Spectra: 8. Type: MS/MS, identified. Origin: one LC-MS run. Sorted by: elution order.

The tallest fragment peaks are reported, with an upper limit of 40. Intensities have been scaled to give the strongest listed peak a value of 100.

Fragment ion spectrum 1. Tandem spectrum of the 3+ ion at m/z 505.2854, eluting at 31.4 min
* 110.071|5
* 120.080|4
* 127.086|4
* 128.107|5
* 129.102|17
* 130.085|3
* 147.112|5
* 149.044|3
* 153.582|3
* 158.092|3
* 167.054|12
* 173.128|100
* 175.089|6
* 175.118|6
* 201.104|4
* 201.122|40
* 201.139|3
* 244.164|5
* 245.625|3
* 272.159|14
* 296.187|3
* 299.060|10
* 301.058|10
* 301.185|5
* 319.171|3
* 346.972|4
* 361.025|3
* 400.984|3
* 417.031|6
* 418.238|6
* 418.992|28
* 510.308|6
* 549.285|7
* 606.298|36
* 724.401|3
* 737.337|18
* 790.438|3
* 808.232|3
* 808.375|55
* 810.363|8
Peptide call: RPQKVDLQTFGPK
P(correct): 0.90
Matched intensity: 12%
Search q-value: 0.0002
Measured neutral mass: 1512.834 Da
Order not shown by the fragments: R1-K4, V5-D6, L7-F10
Peak assignments: 147.112 y(1)+; 244.164 y(2)+; 301.185 y(3)+; 790.438 y(7)+; 510.308 b(4)+; 724.401 b(6)+; 129.102 y(1)-H2O+; 130.085 y(1)-NH3+; 296.187 b(5)-H2O++; 120.080 F immonium
Likely also present: TVAMGMVGSR [z=2] - 175.118 y(1)+; 201.122 b(2)+; 272.159 b(3)+; 319.171 y(3)+; 418.238 y(4)+; 606.298 y(6)+; 737.337 y(7)+; 808.375 y(8)+

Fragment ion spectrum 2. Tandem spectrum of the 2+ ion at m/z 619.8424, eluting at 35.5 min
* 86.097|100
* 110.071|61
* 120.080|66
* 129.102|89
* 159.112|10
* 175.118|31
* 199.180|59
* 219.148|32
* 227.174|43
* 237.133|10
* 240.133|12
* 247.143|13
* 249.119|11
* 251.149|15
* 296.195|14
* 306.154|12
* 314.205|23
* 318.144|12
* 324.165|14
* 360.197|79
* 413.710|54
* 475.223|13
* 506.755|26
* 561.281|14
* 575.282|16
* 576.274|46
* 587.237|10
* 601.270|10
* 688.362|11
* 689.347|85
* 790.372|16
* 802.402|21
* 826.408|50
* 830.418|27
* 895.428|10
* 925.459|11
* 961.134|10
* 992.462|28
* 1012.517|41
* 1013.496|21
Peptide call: LISVHLTDGQR
P(correct): 0.99
Matched intensity: 63%
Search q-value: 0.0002
Measured neutral mass: 1237.670 Da
Order not shown by the fragments: G9-Q10
Peak assignments: 175.118 y(1)+; 360.197 y(3)+; 475.223 y(4)+; 576.274 y(5)+; 689.347 y(6)+; 826.408 y(7)+; 413.710 y(7)++; 1012.517 y(9)+; 506.755 y(9)++; 227.174 b(2)+; 314.205 b(3)+; 296.195 b(3)-H2O+; 199.180 a(2)+; 237.133 internal VH; 251.149 internal HL; 306.154 internal SVH-H2O; 324.165 internal SVH; 86.097 L/I immonium; 110.071 H immonium

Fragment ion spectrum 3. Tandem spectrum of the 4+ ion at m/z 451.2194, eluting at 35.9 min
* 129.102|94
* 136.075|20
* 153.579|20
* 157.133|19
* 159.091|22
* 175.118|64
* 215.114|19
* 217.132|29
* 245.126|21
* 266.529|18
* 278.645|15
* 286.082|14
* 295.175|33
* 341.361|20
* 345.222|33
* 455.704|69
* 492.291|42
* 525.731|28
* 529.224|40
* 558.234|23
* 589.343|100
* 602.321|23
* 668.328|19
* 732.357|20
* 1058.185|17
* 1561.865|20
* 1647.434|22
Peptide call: KGGGEASAHDM[Oxidation]GVPFLGR
P(correct): 0.90
Matched intensity: 52%
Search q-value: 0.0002
Measured neutral mass: 1800.848 Da
Order not shown by the fragments: K1-D10, G12-V13, L16-G17
Peak assignments: 175.118 y(1)+; 345.222 y(3)+; 492.291 y(4)+; 589.343 y(5)+; 295.175 y(5)++; 455.704 b(10)++; 529.224 b(11)++; 215.114 y(2)-NH3+; 217.132 internal PF-CO; 245.126 internal PF

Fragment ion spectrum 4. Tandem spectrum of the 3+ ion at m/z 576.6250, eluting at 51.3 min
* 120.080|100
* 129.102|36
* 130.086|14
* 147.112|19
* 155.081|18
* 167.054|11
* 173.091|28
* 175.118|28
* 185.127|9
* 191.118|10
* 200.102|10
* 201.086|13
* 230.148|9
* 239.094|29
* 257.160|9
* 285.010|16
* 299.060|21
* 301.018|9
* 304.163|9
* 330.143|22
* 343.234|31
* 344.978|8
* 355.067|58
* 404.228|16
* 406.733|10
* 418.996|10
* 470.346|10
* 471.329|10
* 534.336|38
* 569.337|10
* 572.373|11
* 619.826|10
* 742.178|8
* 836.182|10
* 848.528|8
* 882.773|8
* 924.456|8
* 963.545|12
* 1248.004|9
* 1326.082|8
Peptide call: EAFAAGAM[Oxidation]DYITKPVK
P(correct): 0.99
Matched intensity: 45%
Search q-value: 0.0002
Measured neutral mass: 1726.853 Da
Order not shown by the fragments: E1-A2, F3-A5, G6-M8, Y10-I11, P14-V15
Peak assignments: 147.112 y(1)+; 343.234 y(3)+; 471.329 y(4)+; 572.373 y(5)+; 848.528 y(7)+; 963.545 y(8)+; 619.826 y(11)++; 201.086 b(2)+; 129.102 y(1)-H2O+; 130.086 y(1)-NH3+; 330.143 b(3)-H2O+; 173.091 a(2)+; 200.102 internal AAG; 120.080 F immonium

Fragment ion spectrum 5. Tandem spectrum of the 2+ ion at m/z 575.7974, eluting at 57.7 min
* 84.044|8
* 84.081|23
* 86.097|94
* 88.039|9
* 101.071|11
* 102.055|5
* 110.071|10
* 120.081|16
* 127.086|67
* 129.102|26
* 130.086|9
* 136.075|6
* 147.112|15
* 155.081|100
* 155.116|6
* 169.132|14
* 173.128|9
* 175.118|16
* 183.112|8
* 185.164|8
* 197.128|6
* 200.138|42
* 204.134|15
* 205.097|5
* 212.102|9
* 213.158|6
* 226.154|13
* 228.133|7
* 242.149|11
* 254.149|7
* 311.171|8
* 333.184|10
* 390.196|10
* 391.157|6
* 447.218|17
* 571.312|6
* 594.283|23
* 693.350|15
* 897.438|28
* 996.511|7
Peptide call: GPVGFVFGGEGK
P(correct): 0.99
Matched intensity: 62%
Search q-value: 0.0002
Measured neutral mass: 1149.580 Da
Order not shown by the fragments: G1-P2, G9-E10
Peak assignments: 147.112 y(1)+; 204.134 y(2)+; 390.196 y(4)+; 447.218 y(5)+; 594.283 y(6)+; 693.350 y(7)+; 897.438 y(9)+; 996.511 y(10)+; 155.081 b(2)+; 254.149 b(3)+; 311.171 b(4)+; 129.102 y(1)-H2O+; 130.086 y(1)-NH3+; 127.086 a(2)+; 226.154 a(3)+; 169.132 internal PV-CO; 197.128 internal PV; 205.097 internal GF; 391.157 internal FGGE; 84.044 E-H2O immonium; 84.081 K-NH3 immonium; 102.055 E immonium; 120.081 F immonium

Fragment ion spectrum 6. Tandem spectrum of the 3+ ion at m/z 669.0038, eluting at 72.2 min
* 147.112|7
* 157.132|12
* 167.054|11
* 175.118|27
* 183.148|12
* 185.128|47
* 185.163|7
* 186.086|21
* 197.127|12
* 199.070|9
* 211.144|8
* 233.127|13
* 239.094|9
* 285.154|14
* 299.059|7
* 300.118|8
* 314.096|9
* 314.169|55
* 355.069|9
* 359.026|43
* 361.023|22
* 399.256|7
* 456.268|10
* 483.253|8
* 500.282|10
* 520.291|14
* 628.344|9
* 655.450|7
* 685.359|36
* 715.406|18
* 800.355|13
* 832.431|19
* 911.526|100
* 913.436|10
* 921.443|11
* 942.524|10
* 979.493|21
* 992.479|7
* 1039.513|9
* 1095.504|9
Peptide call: GGQDKAENLIFFGGGPIER
P(correct): 0.90
Matched intensity: 19%
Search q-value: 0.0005
Measured neutral mass: 2003.990 Da
Order not shown by the fragments: G1-N8, G14-E18
Peak assignments: 175.118 y(1)+; 628.344 y(6)+; 685.359 y(7)+; 832.431 y(8)+; 979.493 y(9)+; 800.355 b(8)+; 913.436 b(9)+

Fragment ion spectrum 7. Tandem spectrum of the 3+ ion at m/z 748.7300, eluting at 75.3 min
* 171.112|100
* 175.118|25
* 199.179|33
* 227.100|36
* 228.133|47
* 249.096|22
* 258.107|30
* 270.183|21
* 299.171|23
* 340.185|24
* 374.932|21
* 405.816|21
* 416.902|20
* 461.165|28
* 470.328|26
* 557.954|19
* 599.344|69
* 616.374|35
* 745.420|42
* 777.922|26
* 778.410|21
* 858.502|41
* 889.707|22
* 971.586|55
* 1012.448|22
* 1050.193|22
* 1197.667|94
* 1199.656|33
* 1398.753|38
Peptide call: VAVQEYGVSNPELLEALKER
P(correct): 0.99
Matched intensity: 70%
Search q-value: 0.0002
Measured neutral mass: 2243.168 Da
Order not shown by the fragments: V1-A2, Q4-Y6, G7-V8, S9-N10, P11-E12, A16-E19
Peak assignments: 175.118 y(1)+; 616.374 y(5)+; 745.420 y(6)+; 858.502 y(7)+; 971.586 y(8)+; 1197.667 y(10)+; 599.344 y(10)++; 1398.753 y(12)+; 777.922 y(14)++; 171.112 b(2)+; 270.183 b(3)+; 227.100 internal PE; 228.133 internal VQ; 258.107 internal QE; 299.171 internal AVQ; 340.185 internal PEL

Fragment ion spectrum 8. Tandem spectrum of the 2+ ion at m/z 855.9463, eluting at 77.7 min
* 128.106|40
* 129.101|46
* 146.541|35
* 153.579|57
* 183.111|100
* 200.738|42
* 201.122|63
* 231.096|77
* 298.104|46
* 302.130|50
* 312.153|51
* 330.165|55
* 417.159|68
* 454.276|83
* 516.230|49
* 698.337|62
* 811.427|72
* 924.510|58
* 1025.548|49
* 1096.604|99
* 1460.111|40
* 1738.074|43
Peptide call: VTEADVATILDEHIGK
P(correct): 0.99
Matched intensity: 76%
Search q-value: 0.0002
Measured neutral mass: 1709.878 Da
Order not shown by the fragments: V1-T2, A4-D5, D11-E12, H13-K16
Peak assignments: 454.276 y(4)+; 698.337 y(6)+; 811.427 y(7)+; 924.510 y(8)+; 1025.548 y(9)+; 1096.604 y(10)+; 201.122 b(2)+; 330.165 b(3)+; 516.230 b(5)+; 129.101 y(1)-H2O+; 183.111 b(2)-H2O+; 312.153 b(3)-H2O+; 231.096 internal TE; 302.130 internal TEA; 417.159 internal TEAD

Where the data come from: Sample organism: Nitrospira moscoviensis. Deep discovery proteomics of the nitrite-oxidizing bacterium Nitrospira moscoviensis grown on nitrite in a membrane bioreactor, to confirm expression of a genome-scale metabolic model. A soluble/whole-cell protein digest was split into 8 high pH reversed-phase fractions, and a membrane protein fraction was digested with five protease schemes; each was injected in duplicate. Experimental condition: run type: fraction series; strain: M-1; genome: NZ_CP011801.1; material: cells; medium: NOB mineral salts medium with nitrite; setting: membrane bioreactor, steady state; extract: soluble protein fraction, high pH reversed-phase fractionated; fraction: high pH fraction 5. The digestion used trypsin. Which instrument? Q Exactive.